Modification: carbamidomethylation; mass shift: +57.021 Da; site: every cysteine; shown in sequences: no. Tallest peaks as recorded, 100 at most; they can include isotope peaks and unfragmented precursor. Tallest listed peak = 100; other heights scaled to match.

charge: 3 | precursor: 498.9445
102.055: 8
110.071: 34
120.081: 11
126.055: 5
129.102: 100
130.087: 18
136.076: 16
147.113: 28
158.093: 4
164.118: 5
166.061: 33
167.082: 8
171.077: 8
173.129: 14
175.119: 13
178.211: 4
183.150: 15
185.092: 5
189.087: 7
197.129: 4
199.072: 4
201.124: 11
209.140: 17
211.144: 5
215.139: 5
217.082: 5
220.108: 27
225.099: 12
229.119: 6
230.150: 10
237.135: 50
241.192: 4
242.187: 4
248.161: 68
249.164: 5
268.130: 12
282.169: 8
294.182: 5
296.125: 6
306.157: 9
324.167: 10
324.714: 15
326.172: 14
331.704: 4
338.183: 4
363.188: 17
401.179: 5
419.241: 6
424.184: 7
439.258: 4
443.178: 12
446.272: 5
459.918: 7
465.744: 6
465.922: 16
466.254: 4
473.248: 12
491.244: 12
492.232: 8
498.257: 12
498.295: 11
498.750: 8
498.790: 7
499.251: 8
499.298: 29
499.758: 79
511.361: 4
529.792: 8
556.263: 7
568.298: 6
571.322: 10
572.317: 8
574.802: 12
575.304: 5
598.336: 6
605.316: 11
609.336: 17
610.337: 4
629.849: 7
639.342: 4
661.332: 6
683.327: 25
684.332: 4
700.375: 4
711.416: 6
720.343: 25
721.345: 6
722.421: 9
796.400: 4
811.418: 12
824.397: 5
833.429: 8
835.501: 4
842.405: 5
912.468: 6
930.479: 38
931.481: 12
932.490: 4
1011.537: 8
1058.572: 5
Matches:
* VHSIKPIDLEN(+0.98)TK, probability 99%
PTMs: deamidation on N11
Monoisotopic mass: 1493.8090 Da
Backbone bonds with an ion: 12 of 12
Annotation:
imm E	102.055
imm H	110.071
y1-H2O	129.102
y1-NH3	130.087
y1	147.113
a2	209.140
y2-H2O	230.150
b2	237.135
y2	248.161
y2 13C	249.164
b3-H2O	306.157
b3	324.167
int. PID	326.172
b6^2+	331.704
int. HSI	338.183
y3	363.188
b4-H2O	419.241
int. PIDL	439.258
y8^2+	465.744
y12^3+	465.922
y12^3+ 13C	466.254
y4	492.232
y9^2+	529.792
int. PIDLE	568.298
y5	605.316
y11^2+	629.849
int. PIDLEN(+0.98)	683.327
int. PIDLEN(+0.98) 13C	684.332
y6	720.343
y6 13C	721.345
y7	833.429
y8-H2O	912.468
y8	930.479
y8 13C	931.481
y8 13C2	932.490
y9	1058.572

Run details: The specimen is from Borreliella burgdorferi. Sample details: run type: fraction series; strain: B31-5A4; extract: total proteome, high pH reversed-phase fractionation; fraction: fraction 12.